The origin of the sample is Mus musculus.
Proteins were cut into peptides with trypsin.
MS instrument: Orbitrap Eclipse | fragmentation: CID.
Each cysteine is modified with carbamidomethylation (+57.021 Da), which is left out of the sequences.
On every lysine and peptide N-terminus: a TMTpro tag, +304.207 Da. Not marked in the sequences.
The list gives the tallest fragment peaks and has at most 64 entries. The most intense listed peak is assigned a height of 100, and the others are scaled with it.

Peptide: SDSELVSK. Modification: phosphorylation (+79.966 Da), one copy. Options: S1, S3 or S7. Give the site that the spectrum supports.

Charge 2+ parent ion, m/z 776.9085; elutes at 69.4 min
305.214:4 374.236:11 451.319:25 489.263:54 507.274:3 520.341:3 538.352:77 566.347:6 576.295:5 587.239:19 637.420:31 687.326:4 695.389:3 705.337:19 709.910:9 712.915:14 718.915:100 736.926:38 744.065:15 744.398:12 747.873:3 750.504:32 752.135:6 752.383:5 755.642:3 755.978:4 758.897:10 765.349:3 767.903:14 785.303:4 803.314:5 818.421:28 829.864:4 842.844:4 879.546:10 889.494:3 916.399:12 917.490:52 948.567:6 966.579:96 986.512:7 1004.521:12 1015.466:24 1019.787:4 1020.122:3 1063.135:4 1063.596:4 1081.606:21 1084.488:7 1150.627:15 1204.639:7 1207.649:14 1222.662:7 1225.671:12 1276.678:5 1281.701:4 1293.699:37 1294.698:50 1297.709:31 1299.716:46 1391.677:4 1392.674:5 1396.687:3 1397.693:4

b2 at 587.239, y6 at 966.579 and y7 at 1081.606 can be explained by S1 but not by S3. Compatible with y2 at 538.352, y4 at 750.504 and y6 at 966.579: S1. Not compatible: S7. The residue carrying it is S1: S(+79.97)DSELVSK.

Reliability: very strong
Interpreted peaks: 305.214 (intact tag), 451.319 (y1), 489.263 (b2-H3PO4), 520.341 (y2-H2O), 538.352 (y2), 576.295 (b3-H3PO4), 587.239 (b2), 637.420 (y3), 705.337 (b4-H3PO4), 750.504 (y4), 767.903 (precursor-H2O++), 785.303 (b4-H2O), 803.314 (b4), 818.421 (b5-H3PO4), 879.546 (y5), 916.399 (b5), 917.490 (b6-H3PO4), 948.567 (y6-H2O), 966.579 (y6), 1004.521 (b7-H3PO4), 1015.466 (b6), 1063.596 (y7-H2O), 1081.606 (y7), 1084.488 (b7-H2O)